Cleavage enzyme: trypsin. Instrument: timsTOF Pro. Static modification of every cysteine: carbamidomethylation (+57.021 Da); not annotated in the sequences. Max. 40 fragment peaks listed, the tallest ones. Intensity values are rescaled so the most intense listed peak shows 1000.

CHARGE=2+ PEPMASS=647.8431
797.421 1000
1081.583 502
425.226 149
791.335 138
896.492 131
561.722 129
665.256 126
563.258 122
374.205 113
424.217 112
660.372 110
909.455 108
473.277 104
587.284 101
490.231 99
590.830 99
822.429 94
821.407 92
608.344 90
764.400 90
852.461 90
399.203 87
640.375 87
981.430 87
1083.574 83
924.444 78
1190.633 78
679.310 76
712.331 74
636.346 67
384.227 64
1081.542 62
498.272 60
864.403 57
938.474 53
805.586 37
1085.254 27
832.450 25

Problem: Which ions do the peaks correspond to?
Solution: int. VGQV 384.227 | b_4 399.203 | y_3 424.217 | int. VPIY 473.277 | b_5 498.272 | y_4 587.284 | y_10^2+ 590.830 | y_6 797.421 | y_7 896.492 | y_9 1081.583

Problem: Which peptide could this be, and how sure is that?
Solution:
* NVGQVPIYYNK - 99%

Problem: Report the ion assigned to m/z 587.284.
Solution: m/z 587.284 represents y_4, namely the last 4 residues (YYNK), charge 1+.

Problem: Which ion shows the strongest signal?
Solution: m/z 797.421 represents y_6, namely the last 6 residues (PIYYNK), charge 1+.

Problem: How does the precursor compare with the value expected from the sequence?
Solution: Theoretical m/z 647.8431; mass error -0.1 ppm.

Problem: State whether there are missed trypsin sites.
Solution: None.